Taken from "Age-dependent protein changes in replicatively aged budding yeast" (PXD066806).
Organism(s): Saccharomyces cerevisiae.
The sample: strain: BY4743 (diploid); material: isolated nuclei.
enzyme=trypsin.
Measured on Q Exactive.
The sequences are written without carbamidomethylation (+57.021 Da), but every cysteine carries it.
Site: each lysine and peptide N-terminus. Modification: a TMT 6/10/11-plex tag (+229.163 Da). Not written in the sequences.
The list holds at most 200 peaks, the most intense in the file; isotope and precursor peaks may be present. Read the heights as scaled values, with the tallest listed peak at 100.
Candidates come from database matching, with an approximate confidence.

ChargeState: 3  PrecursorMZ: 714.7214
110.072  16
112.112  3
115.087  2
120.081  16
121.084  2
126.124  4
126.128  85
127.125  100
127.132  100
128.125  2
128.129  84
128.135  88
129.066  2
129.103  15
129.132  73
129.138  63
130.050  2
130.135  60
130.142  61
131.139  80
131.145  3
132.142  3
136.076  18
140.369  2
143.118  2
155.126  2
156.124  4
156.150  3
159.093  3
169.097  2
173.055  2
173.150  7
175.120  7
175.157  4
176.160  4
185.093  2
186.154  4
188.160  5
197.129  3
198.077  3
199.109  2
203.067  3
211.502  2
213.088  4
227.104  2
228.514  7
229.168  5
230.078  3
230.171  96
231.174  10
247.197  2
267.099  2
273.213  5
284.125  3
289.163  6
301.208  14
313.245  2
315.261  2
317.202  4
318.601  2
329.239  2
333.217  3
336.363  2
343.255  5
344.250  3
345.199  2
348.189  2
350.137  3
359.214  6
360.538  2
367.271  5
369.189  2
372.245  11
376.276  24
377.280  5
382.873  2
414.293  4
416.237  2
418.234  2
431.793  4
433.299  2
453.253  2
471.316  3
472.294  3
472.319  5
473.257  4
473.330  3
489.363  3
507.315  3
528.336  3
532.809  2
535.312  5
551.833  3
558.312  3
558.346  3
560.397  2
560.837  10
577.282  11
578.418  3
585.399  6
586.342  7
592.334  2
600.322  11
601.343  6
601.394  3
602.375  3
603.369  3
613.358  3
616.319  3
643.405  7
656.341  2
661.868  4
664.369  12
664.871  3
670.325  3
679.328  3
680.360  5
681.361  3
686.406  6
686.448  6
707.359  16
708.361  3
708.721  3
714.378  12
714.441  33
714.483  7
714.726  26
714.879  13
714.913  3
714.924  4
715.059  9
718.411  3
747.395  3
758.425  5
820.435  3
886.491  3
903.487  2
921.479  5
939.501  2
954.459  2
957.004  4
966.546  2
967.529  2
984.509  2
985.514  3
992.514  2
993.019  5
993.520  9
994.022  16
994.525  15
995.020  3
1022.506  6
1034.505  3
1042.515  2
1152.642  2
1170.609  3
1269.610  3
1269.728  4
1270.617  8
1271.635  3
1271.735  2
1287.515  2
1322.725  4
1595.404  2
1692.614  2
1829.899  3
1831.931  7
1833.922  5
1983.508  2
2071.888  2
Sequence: AAYGDISDEEEKK, probability 99%
Modifications: only the fixed ones; Precursor mass error: -1.7 ppm; Explained intensity: 66%; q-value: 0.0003; Measured neutral mass: 2141.142 Da
Peak identities: 126.124 reporter, 126.128 reporter, 127.125 reporter, 127.132 reporter, 128.125 reporter, 128.129 reporter, 128.135 reporter, 129.132 reporter, 129.138 reporter, 130.135 reporter, 130.142 reporter, 131.139 reporter, 131.145 reporter, 132.142 reporter isotope, 136.076 imm Y, 230.171 intact tag, 231.174 intact tag isotope, 273.213 a1, 301.208 b1, 344.250 a2, 367.271 y2(2+), 372.245 b2, 376.276 y1, 377.280 y1 isotope, 431.793 y3(2+), 507.315 a3, 535.312 b3, 551.833 y5-H2O(2+), 560.837 y5(2+), 592.334 b4, 661.868 y7(2+), 707.359 b5, 708.361 b5 isotope, 708.721 precursor-H2O(3+), 714.726 precursor(3+), 718.411 y8(2+), 820.435 b6, 921.479 y12(2+), 1022.506 b8, 1322.725 y7